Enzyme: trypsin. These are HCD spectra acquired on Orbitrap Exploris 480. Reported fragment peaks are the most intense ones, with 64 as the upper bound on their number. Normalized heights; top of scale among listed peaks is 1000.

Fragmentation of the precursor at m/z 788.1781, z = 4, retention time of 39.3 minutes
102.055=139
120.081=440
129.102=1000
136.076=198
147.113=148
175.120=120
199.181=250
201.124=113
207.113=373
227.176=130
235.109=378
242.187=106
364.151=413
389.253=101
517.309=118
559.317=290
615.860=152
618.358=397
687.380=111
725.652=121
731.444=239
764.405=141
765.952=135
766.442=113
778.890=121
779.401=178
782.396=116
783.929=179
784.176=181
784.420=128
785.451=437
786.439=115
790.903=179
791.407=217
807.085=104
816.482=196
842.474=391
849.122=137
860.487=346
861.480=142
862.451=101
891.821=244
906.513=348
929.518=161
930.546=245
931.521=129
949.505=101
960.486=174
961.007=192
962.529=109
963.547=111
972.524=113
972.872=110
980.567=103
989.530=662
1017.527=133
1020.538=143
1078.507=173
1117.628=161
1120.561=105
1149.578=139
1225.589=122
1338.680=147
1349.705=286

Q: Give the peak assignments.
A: {"y1": 175.120, "y3": 389.253, "y4": 517.309, "y5": 618.358, "y6": 731.444, "y7": 860.487, "y8": 989.530, "y9": 1117.628, "y9^2": 559.317, "y10^2": 615.860, "y13^2": 785.451, "y14^2": 842.474, "y15^2": 906.513, "y22^3": 849.122, "y23^3": 891.821, "y24^3": 929.518, "y25^3": 972.524, "b2": 235.109, "b3": 364.151, "b7": 791.407, "b10": 1078.507, "b11": 1225.589, "b12": 1338.680, "b14^2": 790.903, "b17^2": 960.486, "b21^3": 807.085, "b14-17^2": 782.396, "a2": 207.113, "p-17^4": 783.929, "internal IK": 242.187, "imm(E)": 102.055, "imm(F)": 120.081, "p-17^4+i": 784.176, "p-17^4+2i": 784.420}

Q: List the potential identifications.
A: SFEIKDAGTEFIKNPIEIKEEITQLTR (confidence 99%)

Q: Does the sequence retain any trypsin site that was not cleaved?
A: Count: 3. Location: after K5, K13 and K19.

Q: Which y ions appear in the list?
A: y1, y3, y4, y5, y6, y7, y8, y9, y10, y13, y14, y15, y22, y23, y24 and y25.